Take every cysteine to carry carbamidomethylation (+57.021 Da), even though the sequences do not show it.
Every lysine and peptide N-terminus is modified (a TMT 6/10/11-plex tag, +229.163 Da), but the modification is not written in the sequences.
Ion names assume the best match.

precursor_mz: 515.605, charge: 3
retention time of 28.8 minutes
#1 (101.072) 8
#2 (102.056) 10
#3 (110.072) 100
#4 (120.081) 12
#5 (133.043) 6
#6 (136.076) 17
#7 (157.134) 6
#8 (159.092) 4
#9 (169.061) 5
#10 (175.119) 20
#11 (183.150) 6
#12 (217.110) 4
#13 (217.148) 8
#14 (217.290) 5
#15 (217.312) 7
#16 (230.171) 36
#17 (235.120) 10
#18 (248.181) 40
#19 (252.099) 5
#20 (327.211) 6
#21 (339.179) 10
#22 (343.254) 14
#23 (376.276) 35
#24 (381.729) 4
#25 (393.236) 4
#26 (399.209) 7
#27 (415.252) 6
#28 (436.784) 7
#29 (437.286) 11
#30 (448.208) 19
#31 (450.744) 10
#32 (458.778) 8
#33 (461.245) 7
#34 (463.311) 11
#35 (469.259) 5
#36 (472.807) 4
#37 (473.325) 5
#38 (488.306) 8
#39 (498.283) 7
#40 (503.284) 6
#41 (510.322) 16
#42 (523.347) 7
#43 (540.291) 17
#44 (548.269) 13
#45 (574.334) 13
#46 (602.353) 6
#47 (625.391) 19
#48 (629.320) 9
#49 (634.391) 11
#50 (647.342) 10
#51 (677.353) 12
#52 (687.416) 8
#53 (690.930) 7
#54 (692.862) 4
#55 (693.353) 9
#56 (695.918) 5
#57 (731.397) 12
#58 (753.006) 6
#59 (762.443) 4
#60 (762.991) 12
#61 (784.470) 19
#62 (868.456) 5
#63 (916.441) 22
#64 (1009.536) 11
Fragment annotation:
mz,ion
175.12,y1
469.26,y3
540.29,y4
677.35,y5
339.18,y5^2+
343.25,b1
503.28,b2
602.35,b3
731.40,b4
868.46,b5
102.06,immonium E
110.07,immonium H
120.08,immonium F
133.04,immonium C(cam)
230.17,whole tag
Possible peptides:
1. ICVEHHAFFR (prob. 99%)
Modifications: only the fixed ones | Elemental formula: C68[13C]4H106N19[15N]O16S | Intensity explained: 35% | Cleavages seen: 8 of 9 | Taxon: Rattus norvegicus | Measured neutral mass: 1543.793 Da | Order not shown by the fragments: none
Likely also present: LPANHPLLTGQR, charge 3, m/z 515.98; its peaks: y4 461.25, y5 574.33, b4 625.39, y6 687.42, b5 762.44, y7 784.47

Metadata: Species of origin: Rattus norvegicus. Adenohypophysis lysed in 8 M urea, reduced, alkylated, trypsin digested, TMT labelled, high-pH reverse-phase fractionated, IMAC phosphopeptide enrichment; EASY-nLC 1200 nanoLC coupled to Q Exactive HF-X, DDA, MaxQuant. Experimental condition: material: adenohypophysis; multiplexed conditions: negative control and GnRH (gonadorelin) treated. Peptides were generated by digestion with trypsin. Ion dissociation was performed by HCD.